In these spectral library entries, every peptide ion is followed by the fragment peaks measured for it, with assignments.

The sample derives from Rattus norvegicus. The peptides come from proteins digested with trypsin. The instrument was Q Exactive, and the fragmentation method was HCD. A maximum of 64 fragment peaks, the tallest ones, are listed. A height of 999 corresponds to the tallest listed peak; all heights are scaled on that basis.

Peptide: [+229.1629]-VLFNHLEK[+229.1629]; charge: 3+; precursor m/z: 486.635
110.072; 999 = immonium H
120.081; 88 = immonium F
161.002; 27
173.150; 18
207.088; 15
217.072; 13
218.056; 28
221.006; 16
223.155; 32 = internal HL-CO
224.114; 11 = internal NH-CO
230.170; 221 = cleaved tag
235.082; 23
251.150; 33 = internal HL
252.109; 15 = internal NH
284.176; 25
301.244; 67 = a1
311.696; 11
314.992; 21
325.695; 22
329.238; 169 = b1
368.239; 33
376.275; 197 = y1
378.234; 40 = y4²⁺
398.239; 171
399.813; 12
406.753; 34
409.223; 24
412.236; 44 = b5-NH3²⁺
414.328; 26 = a2
418.228; 29
420.750; 66 = b5²⁺
430.286; 27
442.322; 220 = b2
467.240; 12
480.957; 33 = precursor-NH3³⁺
505.318; 480 = y2
515.304; 12
530.313; 18
561.396; 38 = a3
589.391; 212 = b3
606.417; 31
618.402; 267 = y3
628.386; 26
658.412; 21
675.438; 83 = a4
677.382; 24
703.433; 506 = b4
755.461; 26 = y4
812.497; 19 = a5
823.464; 62 = b5-NH3
840.492; 26 = b5
ID confidence: confident

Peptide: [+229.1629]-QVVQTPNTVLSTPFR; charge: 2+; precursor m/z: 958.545
106.557; 69
106.561; 48
110.071; 38
158.092; 35 = y1-NH3
173.149; 94
175.119; 250 = y1
176.160; 60
186.153; 62
188.160; 34
212.102; 61 = internal PN
217.133; 36
230.170; 926 = cleaved tag
247.196; 79
295.140; 101 = internal TPN-H2O
313.150; 37 = internal TPN
316.218; 41
330.234; 392 = a1
344.213; 245
358.228; 999 = b1
359.210; 43
399.661; 102
399.691; 71
402.214; 211 = y3-NH3
404.224; 83
419.239; 178 = y3
429.302; 284 = a2
457.297; 742 = b2
528.333; 142
528.371; 53 = a3
549.311; 56
556.366; 367 = b3
573.391; 38
656.427; 66 = a4
684.424; 327 = b4
720.403; 71 = y6
785.472; 295 = b5
937.032; 269
950.031; 95 = precursor-NH3²⁺
950.533; 147 = precursor-NH3²⁺+i
1088.587; 35
1131.617; 231 = y10
1132.617; 440
1189.627; 77
1232.655; 87 = y11
1233.663; 173
1343.692; 103 = y12-NH3
1360.715; 120 = y12
1361.726; 373
1389.618; 40
1416.762; 82
1459.775; 87 = y13
1460.795; 409
1515.819; 86
1559.859; 307
1573.737; 36
1687.902; 95
1715.922; 37
1742.933; 67
1745.933; 61
1758.967; 154
1759.968; 282
1760.939; 116
1761.985; 282
1762.942; 226
ID confidence: confident

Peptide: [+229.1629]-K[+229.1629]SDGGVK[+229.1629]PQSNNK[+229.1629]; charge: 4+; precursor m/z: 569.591
102.055; 26
110.071; 25
175.119; 80
178.226; 499
178.236; 66
188.159; 24
230.170; 252 = cleaved tag
280.219; 32
288.203; 155
312.667; 21
315.186; 31
323.739; 24
367.229; 23
374.224; 23
376.274; 160 = y1
395.247; 173 = b3²⁺
414.554; 25
428.234; 52
453.956; 23 = b7³⁺
457.237; 23
466.900; 23
489.361; 30
504.278; 24
519.662; 29
530.794; 140
537.784; 999
565.088; 32 = precursor-H2O⁴⁺
565.340; 80 = precursor-NH3⁴⁺
596.017; 31 = b11³⁺
601.365; 25
601.868; 30
603.372; 31
604.362; 36 = y3
620.822; 23
621.329; 30
634.367; 63
634.825; 28
637.389; 24 = y7²⁺
637.887; 31 = y7²⁺+i
647.333; 29
680.433; 65 = b7²⁺
687.918; 27
691.393; 108 = y4
701.073; 62
706.414; 104
706.747; 356
743.941; 85 = y10²⁺
759.372; 27
776.490; 28
787.361; 144
844.973; 24 = y12²⁺
851.361; 59
903.522; 23 = b5
916.506; 172 = y6
919.449; 55
920.445; 94
945.534; 25
972.042; 28
973.550; 24
980.049; 26
981.054; 31
983.567; 92
1019.622; 36
1105.564; 23
ID confidence: confident